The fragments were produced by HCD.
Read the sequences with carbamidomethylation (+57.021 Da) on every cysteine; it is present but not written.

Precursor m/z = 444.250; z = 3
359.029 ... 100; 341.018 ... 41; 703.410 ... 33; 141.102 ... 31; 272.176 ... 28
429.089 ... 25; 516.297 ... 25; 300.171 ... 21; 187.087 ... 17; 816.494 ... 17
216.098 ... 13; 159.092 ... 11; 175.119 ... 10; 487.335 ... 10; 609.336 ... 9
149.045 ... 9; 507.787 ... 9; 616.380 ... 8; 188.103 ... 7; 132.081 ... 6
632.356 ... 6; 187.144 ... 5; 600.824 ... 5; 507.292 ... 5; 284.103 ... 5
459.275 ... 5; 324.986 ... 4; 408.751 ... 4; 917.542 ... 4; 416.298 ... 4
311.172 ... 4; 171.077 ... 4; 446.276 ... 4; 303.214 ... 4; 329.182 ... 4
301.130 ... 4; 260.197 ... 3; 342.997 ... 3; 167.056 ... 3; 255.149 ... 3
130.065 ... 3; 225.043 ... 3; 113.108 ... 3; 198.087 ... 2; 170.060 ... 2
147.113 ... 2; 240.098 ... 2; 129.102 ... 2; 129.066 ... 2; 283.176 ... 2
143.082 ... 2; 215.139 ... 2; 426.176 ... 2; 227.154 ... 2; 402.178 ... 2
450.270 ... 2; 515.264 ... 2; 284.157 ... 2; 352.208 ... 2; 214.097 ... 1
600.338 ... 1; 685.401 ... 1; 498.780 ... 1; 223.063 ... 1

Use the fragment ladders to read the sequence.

At charge 3+, a precursor m/z of 444.250 gives a neutral mass of 1329.728 Da.

y series, read from the C-terminus, starting from water plus a proton (19.018):
y1 175.119: +156.101 = R
y2 303.214: +128.095 = K
y3 416.298: +113.084 = L/I
y4 487.335: +71.037 = A
y5 616.380: +129.045 = E
y6 703.410: +87.030 = S
y7 816.494: +113.084 = L/I
y8 917.542: +101.048 = T
From the last y ion to the whole peptide (MH+): 413.19 = a stretch that the mass alone does not identify

Reading the b ions from the N-terminus, with a proton (1.007) as the start:
b2 300.171: +299.164 = possibly L/I + W
b4 515.264: +215.093 = possibly N + T, or Q + S

b 300.171 plus y 917.542 differs from the neutral mass plus two protons by 114.03 = N

From these steps alone: <299.164>NTLSEALKR. L stands for leucine or isoleucine, which have the same mass.

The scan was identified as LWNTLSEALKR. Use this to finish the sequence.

- LW: calculated 299.163, observed 299.164
Total: 1329.740 Da calculated, 1329.728 Da from the precursor.

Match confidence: probable
Peak identities: Imm-W at 159.09, y1 at 175.12, a2 at 272.18, b2 at 300.17, y2 at 303.21, internal NTL-18 at 311.17, internal NTL at 329.18, y6^2 at 352.21, internal WNT at 402.18, y7^2 at 408.75, y3 at 416.30, y8-18^2 at 450.27, y8^2 at 459.28, y4 at 487.34, y9-18^2 at 507.29, y9-17^2 at 507.79, b4 at 515.26, y9^2 at 516.30, y10-17^2 at 600.82, y10^2 at 609.34, y5 at 616.38, y6-18 at 685.40, y6 at 703.41, y7 at 816.49, y8 at 917.54